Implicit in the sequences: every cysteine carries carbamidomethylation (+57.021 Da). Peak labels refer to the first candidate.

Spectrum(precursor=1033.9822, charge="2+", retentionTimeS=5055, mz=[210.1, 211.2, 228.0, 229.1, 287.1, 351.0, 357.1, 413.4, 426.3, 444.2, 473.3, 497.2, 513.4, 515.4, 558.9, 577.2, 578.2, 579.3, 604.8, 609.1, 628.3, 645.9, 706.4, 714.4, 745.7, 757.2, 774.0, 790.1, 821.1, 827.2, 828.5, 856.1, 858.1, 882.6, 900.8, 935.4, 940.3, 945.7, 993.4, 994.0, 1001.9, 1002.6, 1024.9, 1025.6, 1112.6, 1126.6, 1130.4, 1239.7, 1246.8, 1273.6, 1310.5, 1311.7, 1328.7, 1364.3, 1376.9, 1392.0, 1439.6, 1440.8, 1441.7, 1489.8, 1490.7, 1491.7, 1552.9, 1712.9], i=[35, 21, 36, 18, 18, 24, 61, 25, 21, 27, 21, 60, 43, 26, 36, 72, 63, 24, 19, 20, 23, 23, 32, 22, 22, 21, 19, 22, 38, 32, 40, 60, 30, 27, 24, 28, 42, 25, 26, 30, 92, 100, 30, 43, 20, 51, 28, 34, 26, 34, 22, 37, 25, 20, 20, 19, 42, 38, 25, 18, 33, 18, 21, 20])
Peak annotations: 351.0 [y3], 577.2 [y5], 706.4 [y6], 1126.6 [y9], 1239.7 [y10], 1310.5 [y11], 1439.6 [y12], 1552.9 [y13], 856.1 [y15(2+)], 228.0 [b2], 357.1 [b3], 444.2 [b4], 515.4 [b5], 628.3 [b6], 757.2 [b7], 828.5 [b8], 1490.7 [b13], 210.1 [b2-18], 426.3 [b4-18], 497.2 [b5-18], 1024.9 [parent-18(2+)], 1440.8 [y12 iso1], 1491.7 [b13 iso1]
Candidates, best first:
1. (+42.01)-NAESAIEALKEYEPEM(+15.99)GK	strong
Precursor mass error: -0.8 ppm
Matched intensity: 40%
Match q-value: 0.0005
Observed mass: 2065.950 Da

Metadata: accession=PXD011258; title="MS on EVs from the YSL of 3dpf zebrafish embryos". The sample is from Danio rerio. Experimental condition: material: extracellular vesicles. Proteolytic enzyme: trypsin. Fragment spectra were generated by HCD and measured on LTQ Orbitrap. Expect fragment mass errors of up to 0.5 m/z.